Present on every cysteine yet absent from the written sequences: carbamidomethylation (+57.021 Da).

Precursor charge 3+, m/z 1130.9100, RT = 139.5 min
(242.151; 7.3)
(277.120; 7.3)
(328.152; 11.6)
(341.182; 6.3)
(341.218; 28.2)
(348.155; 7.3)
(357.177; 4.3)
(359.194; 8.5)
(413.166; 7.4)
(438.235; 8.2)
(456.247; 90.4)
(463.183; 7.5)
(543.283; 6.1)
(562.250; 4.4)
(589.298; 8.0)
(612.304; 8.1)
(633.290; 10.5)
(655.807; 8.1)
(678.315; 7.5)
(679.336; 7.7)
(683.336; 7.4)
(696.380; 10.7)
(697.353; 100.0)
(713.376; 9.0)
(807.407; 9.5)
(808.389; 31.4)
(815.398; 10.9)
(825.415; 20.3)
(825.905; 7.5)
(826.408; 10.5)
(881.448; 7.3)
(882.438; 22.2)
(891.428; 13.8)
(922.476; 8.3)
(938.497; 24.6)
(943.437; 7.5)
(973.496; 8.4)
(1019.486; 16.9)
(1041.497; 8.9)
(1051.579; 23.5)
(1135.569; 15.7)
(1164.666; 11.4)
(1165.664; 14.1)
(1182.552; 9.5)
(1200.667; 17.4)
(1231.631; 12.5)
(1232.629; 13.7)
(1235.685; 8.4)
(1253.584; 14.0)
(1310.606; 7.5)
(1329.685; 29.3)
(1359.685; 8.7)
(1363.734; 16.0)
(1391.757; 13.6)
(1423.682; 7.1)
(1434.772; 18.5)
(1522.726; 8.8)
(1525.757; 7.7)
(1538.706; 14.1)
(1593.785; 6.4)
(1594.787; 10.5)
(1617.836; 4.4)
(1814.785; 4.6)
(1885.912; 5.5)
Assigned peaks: 242.151 [int(LQ)] | 277.120 [int(FE)] | 341.182 [y3-H2O] | 341.218 [b3] | 348.155 [int(FEA)] | 357.177 [int(AGLD)] | 359.194 [y3] | 438.235 [y4-H2O] | 456.247 [y4] | 463.183 [int(DFEA)] | 543.283 [y5] | 678.315 [int(PPPEQE)] | 679.336 [y7-H2O] | 697.353 [y7] | 807.407 [y8-H2O] | 808.389 [y8-NH3] | 825.415 [y8] | 938.497 [y9] | 1051.579 [y10] | 1164.666 [y11] | 1165.664 [y11 isotope] | 1231.631 [b11] | 1232.629 [b11 isotope] | 1235.685 [y12] | 1359.685 [b12] | 1593.785 [b14] | 1594.787 [b14 isotope]
Top hit: VLQPPPEQENVQYAGLDFEAILLQPGSPPDK as its M+1 isotope
Reliability: unlikely
Runners-up: VLQPPPEQENVQ(deam)YAGLDFEAILLQPGSPPDK - unlikely; VLQPPPEQEN(deam)VQYAGLDFEAILLQPGSPPDK - unlikely; VLQPPPEQ(deam)ENVQYAGLDFEAILLQPGSPPDK - unlikely

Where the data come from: The specimen is from Homo sapiens. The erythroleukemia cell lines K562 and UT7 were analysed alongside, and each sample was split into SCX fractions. Sample conditions: material: cord blood-derived erythroid cells; fraction: SCX fraction 1; method: Q Exactive, label-free. Proteins were subjected to digestion with trypsin. Which fragmentation method? HCD.